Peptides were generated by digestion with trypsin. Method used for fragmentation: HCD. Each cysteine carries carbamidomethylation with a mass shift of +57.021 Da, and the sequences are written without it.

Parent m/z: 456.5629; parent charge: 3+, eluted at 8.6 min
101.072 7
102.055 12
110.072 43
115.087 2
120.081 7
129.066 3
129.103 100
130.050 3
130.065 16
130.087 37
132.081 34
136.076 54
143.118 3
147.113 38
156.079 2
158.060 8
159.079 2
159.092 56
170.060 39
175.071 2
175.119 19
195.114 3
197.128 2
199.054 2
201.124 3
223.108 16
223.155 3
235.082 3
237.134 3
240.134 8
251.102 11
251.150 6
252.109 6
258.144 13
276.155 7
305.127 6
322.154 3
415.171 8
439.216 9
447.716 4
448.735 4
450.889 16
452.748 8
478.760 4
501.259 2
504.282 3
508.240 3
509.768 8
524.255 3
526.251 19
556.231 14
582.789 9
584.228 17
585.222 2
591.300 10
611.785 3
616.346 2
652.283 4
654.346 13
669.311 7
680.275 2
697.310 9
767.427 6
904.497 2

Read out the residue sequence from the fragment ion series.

From precursor m/z 456.5629 and charge 3+, the neutral mass comes to 1366.667 Da.

y-ion ladder, read starting at the C-terminus, from H2O plus a proton (19.018):
y1 147.113: +128.095 = K
y2 276.155: +129.042 = E
y3 439.216: +163.061 = Y
y4 526.251: +87.035 = S
y5 654.346: +128.095 = K
y6 767.427: +113.081 = L/I
y7 904.497: +137.070 = H
MH+ exceeds the last y ion by 463.18, corresponding to an open gap

These singly charged ions give only part of the sequence: <gap 463.18>HLKSYEK. I and L are not distinguished.

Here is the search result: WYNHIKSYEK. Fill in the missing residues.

WYN weighs 463.186, for the gap of 463.18.
The whole peptide comes to 1366.667 Da, against 1366.667 measured.

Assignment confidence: 99%
Fragment matches:
- imm E, 102.055
- imm H, 110.072
- y(1)-H2O, 129.103
- y(1)-NH3, 130.087
- imm Y, 136.076
- y(1), 147.113
- imm W, 159.092
- internal-SY-CO, 223.108
- internal-HI-CO, 223.155
- internal-SY, 251.102
- internal-HI, 251.150
- internal-NH, 252.109
- y(2)-H2O, 258.144
- y(2), 276.155
- a(2), 322.154
- internal-YNH, 415.171
- y(3), 439.216
- p-NH3^3, 450.889
- y(7)^2, 452.748
- y(8)-NH3^2, 501.259
- y(4)-H2O, 508.240
- y(8)^2, 509.768
- y(4), 526.251
- y(9)-NH3^2, 582.789
- b(4)-NH3, 584.228
- y(9)^2, 591.300
- y(5), 654.346
- b(5)-NH3, 697.310
- y(6), 767.427
- y(7), 904.497